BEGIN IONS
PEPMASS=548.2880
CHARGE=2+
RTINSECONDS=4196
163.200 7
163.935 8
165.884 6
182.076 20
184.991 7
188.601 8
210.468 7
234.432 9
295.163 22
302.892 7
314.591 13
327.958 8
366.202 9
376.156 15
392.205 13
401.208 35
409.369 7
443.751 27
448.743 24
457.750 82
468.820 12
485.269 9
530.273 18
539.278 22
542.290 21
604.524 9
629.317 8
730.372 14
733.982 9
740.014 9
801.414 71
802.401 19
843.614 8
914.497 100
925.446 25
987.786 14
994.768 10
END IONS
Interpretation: GLDKAGSTALY, very high
Modified residues: none | Calculated mass: 1094.5608 Da | Bond coverage: 7 of 10 | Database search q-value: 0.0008 | Source protein: Osteoclast-stimulating factor 1 (OSTF1, Q92882) | Position in protein: 101-111 | Order not fixed by the main ion series: G1-L2, D3-A5
Marked peaks:
295.163 y2
366.202 y3
392.205 b9-H2O++
401.208 b9++
448.743 b10-H2O++
457.750 b10++
485.269 b5
539.278 precursor-H2O++
542.290 b6
629.317 b7
730.372 b8
801.414 b9
914.497 b10
925.446 y9

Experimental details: Sample: Homo sapiens. Sample conditions: material: peripheral blood mononuclear cells; clinical group: acute myeloid leukemia; extract: HLA-bound peptides (immunoprecipitation). The workflow contained no protease digestion step. Fragmentation type: CID.